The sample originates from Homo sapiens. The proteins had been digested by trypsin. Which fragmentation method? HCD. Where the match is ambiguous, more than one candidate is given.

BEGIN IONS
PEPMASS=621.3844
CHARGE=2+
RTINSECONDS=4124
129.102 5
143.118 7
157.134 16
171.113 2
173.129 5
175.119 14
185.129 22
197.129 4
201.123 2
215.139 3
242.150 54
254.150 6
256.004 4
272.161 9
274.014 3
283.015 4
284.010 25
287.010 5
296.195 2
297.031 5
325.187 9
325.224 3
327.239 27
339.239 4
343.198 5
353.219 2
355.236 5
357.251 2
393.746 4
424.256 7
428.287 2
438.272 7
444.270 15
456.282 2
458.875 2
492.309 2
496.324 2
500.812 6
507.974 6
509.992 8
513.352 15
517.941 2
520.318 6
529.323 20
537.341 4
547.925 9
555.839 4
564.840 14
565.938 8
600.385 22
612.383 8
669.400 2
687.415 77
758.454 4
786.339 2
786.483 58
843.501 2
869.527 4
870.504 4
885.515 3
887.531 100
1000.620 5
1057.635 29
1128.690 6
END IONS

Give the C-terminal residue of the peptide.
Arginine, R.

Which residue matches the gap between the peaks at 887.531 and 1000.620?
The gap comes to 113.089. The residue that fits is leucine or isoleucine (L/I), residue mass 113.084.

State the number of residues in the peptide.
12 residues in total.

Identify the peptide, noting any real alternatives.
LAGLTVSSPLKR (prob. 99%)

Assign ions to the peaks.
175.119 y_1 +R | 513.352 y_4 +PLK | 600.385 y_5 +S | 687.415 y_6 +S | 786.483 y_7 +V | 393.746 y_7^2+ | 887.531 y_8 +T | 444.270 y_8^2+ | 1000.620 y_9 +L | 500.812 y_9^2+ | 1057.635 y_10 +G | 529.323 y_10^2+ | 564.840 y_11^2+ +A | 185.129 b_2 +LA | 242.150 b_3 +G | 355.236 b_4 +L | 456.282 b_5 +T | 496.324 y_4-NH3 | 669.400 y_6-H2O | 869.527 y_8-H2O | 870.504 y_8-NH3 | 520.318 y_10-H2O^2+ | 555.839 y_11-H2O^2+ | 438.272 b_5-H2O | 537.341 b_6-H2O | 157.134 a_2 | 327.239 a_4 | 428.287 a_5 | 612.383 p-H2O^2+ | 143.118 int GL-CO | 171.113 int GL | 173.129 int TV-CO | 197.129 int LT-H2O | 201.123 int TV | 215.139 int LT | 254.150 int GLT-H2O | 272.161 int GLT | 339.239 int PLK | 343.198 int AGLT

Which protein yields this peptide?
Protein phosphatase Slingshot homolog 1 (SSH1, Q8WYL5), residues 964 to 975.